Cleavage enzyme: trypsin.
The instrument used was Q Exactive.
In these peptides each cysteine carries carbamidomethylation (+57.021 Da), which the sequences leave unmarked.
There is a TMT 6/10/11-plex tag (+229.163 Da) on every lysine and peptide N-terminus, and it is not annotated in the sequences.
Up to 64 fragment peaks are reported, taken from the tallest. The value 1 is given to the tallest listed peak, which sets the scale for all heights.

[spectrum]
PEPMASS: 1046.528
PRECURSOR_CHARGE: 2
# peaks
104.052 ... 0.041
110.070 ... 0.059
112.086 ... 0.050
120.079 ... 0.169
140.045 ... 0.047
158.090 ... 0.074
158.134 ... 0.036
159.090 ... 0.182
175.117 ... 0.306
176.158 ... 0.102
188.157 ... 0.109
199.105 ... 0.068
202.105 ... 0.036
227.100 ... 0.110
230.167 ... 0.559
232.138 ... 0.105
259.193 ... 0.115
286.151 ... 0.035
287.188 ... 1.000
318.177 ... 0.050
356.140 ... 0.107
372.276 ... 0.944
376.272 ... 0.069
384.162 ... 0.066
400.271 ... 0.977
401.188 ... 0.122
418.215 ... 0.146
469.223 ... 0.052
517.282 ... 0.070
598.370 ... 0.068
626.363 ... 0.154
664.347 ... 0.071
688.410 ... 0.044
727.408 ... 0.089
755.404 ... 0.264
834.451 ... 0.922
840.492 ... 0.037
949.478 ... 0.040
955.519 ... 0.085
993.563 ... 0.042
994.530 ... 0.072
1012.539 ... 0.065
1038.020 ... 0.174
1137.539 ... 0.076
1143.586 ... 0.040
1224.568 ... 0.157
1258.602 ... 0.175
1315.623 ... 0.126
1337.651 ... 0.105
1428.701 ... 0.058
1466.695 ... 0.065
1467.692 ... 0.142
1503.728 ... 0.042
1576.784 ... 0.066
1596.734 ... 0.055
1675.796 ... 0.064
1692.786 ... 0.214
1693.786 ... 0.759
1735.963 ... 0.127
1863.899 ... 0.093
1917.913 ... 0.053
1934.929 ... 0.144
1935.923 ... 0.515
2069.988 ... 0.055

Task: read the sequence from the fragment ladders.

Neutral mass 2091.041 Da (precursor m/z 1046.528, 2+).

y series (read from the C-terminus; start 19.018, water plus a proton):
y1 175.117: +156.099 = R
y2 232.138: +57.021 = G
y3 418.215: +186.077 = W
y4 517.282: +99.067 = V
y5 664.347: +147.065 = F
y7 834.451: +170.104 = a gap that could be A + V, or G + L/I
y8 949.478: +115.027 = D
y10 1137.539: +188.061 = a gap that could be G + M, or S + T
y11 1224.568: +87.029 = S
y12 1337.651: +113.083 = L/I
y13 1466.695: +129.044 = E
y15 1692.786: +226.091 = a gap that could be E + P
From the final y ion to the full peptide (MH+): 399.26 = a gap that could be A + V, or G + L/I, after taking off the terminal +229.16

Reading the b ions from the N-terminus, with a proton (1.007) as the start:
b1 287.188: +286.181 = G with the terminal +229.16
b2 400.271: +113.083 = L/I
b4 626.363: +226.092 = a gap that could be E + P
b5 755.404: +129.041 = E
b7 955.519: +200.115 = a gap that could be L/I + S, or T + V
b8 1012.539: +57.020 = G
b9 1143.586: +131.047 = M
b10 1258.602: +115.016 = D
b11 1315.623: +57.021 = G
b12 1428.701: +113.078 = L/I

That gives GL<gap 226.092>ELSGMDGLFVWGR; these steps do not settle the rest. Leu and Ile weigh the same, so both are written L.

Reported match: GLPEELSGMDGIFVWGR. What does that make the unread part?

The gap of 226.092 is PE, calculated 226.095.
Calculated mass 2091.066 Da; observed 2091.041 Da.

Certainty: firm
Annotation:
104.052	imm. M
112.086	imm. R-17
120.079	imm. F
158.090	y1-17
159.090	imm. W
175.117	y1
199.105	internal PE-28
227.100	internal PE
230.167	tag ion
232.138	y2
259.193	a1
286.151	internal VW
287.188	b1
318.177	internal GIF
356.140	internal PEE
372.276	a2
400.271	b2
401.188	y3-17
418.215	y3
469.223	internal LPEE
517.282	y4
598.370	a4
626.363	b4
664.347	y5
727.408	a5
755.404	b5
834.451	y7
949.478	y8
955.519	b7
994.530	b8-18
1012.539	b8
1038.020	prec-17^2
1137.539	y10
1143.586	b9
1224.568	y11
1258.602	b10
1315.623	b11
1337.651	y12
1428.701	b12
1466.695	y13
1692.786	y15